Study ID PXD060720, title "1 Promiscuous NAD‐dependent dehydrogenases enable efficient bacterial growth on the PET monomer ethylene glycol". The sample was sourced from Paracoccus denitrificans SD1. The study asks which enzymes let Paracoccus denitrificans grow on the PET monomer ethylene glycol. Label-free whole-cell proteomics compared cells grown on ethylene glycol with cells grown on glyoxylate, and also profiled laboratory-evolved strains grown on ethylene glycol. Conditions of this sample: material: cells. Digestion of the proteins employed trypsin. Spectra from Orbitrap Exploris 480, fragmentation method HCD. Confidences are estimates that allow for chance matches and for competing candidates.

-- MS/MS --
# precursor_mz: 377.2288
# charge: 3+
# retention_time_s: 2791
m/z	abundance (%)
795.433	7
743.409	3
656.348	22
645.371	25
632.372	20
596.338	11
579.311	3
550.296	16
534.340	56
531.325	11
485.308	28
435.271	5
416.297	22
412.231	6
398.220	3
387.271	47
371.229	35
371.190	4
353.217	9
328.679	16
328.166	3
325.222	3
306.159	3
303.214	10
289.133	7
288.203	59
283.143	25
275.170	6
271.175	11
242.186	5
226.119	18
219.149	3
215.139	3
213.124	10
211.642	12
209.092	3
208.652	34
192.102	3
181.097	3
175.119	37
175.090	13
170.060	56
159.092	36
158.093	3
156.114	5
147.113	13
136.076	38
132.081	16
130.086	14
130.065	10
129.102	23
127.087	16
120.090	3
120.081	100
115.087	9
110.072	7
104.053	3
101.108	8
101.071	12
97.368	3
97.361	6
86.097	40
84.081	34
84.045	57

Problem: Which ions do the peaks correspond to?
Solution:
F immonium	120.081
y2	288.203
E-H2O immonium	84.045
y4	534.340
y3	387.271
L/I immonium	86.097
y1	175.119
b3	371.229
K-NH3 immonium	84.081
y5-NH3	645.371
Q immonium	101.071
b5	596.338
y2-NH3	271.175
b3-H2O	353.217
a1	101.108
b2	242.186
y1-NH3	158.093
b6	743.409
b5-NH3	579.311

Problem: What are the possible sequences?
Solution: KIEPQFVLR
Confidence in the match: 99%
Alternative assignments: none found

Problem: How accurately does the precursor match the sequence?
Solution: The mass error is -0.8 ppm, as the calculated m/z is 377.2291.

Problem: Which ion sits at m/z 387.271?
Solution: The ion y3 accounts for m/z 387.271: the last 3 residues (VLR), charge 1+.

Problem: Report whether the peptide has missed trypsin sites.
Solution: The chain stayed uncut after K1, which makes 1.